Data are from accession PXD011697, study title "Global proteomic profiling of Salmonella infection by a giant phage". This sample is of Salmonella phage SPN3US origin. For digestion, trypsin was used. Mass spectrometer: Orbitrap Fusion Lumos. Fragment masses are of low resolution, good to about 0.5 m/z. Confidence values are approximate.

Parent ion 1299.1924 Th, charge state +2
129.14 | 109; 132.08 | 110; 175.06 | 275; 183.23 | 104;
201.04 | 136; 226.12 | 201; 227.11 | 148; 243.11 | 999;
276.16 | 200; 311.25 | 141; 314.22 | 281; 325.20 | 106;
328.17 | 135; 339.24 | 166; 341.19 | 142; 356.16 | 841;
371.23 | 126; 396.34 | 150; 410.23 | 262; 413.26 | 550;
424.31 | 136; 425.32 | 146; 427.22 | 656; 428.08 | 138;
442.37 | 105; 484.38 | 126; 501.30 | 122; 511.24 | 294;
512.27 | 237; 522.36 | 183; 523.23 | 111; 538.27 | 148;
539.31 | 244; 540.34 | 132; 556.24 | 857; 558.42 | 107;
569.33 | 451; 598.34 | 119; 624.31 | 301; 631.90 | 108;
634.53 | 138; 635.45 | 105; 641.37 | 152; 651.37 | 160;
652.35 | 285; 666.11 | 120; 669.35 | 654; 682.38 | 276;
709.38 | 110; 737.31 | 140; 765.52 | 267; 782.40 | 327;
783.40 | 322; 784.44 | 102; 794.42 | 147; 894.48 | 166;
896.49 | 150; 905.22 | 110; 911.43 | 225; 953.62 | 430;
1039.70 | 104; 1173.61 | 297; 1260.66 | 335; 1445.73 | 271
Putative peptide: NQLAELIEQINASGYGLTLGVHTR
Reliability: high
Not ruled out: none
PTMs: none; Chemical formula: C113H185N33O37; Share of listed intensity explained: 68%; Backbone bonds with an ion: 18 of 23; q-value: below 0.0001; Residues whose order the peaks leave open: N1-Q2, Q9-I10, N11-A12, G14-Y15, L17-T18
Ions assigned: 175.06 y1, 276.16 y2, 413.26 y3, 512.27 y4, 569.33 y5, 682.38 y6, 896.49 y8, 953.62 y9, 1173.61 y11, 1260.66 y12, 1445.73 y14, 243.11 b2, 356.16 b3, 427.22 b4, 556.24 b5, 669.35 b6, 782.40 b7, 911.43 b8, 226.12 b2-NH3, 339.24 b3-NH3, 410.23 b4-NH3, 538.27 b5-H2O, 539.31 b5-NH3, 651.37 b6-H2O, 652.35 b6-NH3, 894.48 b8-NH3, 328.17 a3, 641.37 a6, 765.52 y7-H2O or b7-NH3, 428.08 b4 M+1